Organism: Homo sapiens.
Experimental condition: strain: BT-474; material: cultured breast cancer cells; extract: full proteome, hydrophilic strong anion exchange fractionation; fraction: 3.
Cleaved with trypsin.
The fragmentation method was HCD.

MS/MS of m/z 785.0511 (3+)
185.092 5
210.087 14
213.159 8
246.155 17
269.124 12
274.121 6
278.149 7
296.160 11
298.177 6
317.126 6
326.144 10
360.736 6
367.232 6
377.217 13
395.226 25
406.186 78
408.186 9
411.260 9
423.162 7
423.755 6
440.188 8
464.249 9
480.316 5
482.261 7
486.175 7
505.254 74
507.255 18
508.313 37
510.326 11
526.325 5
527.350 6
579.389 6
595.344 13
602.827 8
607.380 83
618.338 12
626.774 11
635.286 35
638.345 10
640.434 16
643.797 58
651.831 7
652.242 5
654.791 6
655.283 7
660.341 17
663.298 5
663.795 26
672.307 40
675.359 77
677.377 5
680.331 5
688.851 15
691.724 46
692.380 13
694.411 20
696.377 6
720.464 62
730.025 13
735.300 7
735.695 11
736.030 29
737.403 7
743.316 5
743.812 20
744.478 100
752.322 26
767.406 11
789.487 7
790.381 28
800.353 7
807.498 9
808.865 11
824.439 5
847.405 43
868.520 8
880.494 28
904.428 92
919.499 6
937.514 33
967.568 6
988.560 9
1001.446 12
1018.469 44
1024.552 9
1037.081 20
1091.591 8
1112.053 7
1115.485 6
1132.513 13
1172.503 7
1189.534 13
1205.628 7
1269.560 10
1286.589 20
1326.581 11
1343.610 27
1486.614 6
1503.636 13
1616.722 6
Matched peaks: 904.428 -> y9, 607.380 -> int(PPTVLV), 406.186 -> y3, 675.359 -> y6, 505.254 -> y4, 643.797 -> y13(2+), 1018.469 -> y10, 847.405 -> y8, 672.307 -> y14(2+), 508.313 -> int(PPTVL), 635.286 -> y13-17(2+), 790.381 -> y7, 1343.610 -> y14, 663.795 -> y14-17(2+), 752.322 -> y15(2+), 395.226 -> int(PPTV), 1286.589 -> y13, 743.812 -> y15-17(2+), 507.255 -> b5-18, 246.155 -> y2, 210.087 -> b2-18, 1189.534 -> y12, 1503.636 -> y15, 1132.513 -> y11, 618.338 -> y5, 1001.446 -> y10-17, 269.124 -> int(PGN), 808.865 -> y16(2+), 296.160 -> int(PPT), 1326.581 -> y14-17, 510.326 -> int(PTVLV), 326.144 -> int(GPGN), 1269.560 -> y13-17, 638.345 -> b6, 411.260 -> int(PTVL), 408.186 -> b4-18, 213.159 -> int(VL), 440.188 -> int(PGNNG), 800.353 -> y16-17(2+), 278.149 -> int(PPT-18), 1172.503 -> y12-17, 1112.053 -> y22(2+), 1115.485 -> y11-17, 1616.722 -> y16, 274.121 -> int(IC[+57.0215]), 298.177 -> int(PTV), 1486.614 -> y15-17, 743.316 -> y15-18(2+), 663.298 -> y14-18(2+)
Call: [+43.0058]-SPPTVLVIC[+57.0215]GPGNNGGDGLVC[+57.0215]AR - very high
Modified residues: carbamylation on the N-terminus, carbamidomethylation on C9 and carbamidomethylation on C21; Chemical formula: C97H161N31O33S2; Precursor mass error: +0.0 ppm; Intensity explained: 62%; Bond coverage: 17 of 22; Species: Homo sapiens; Observed mass: 2352.131 Da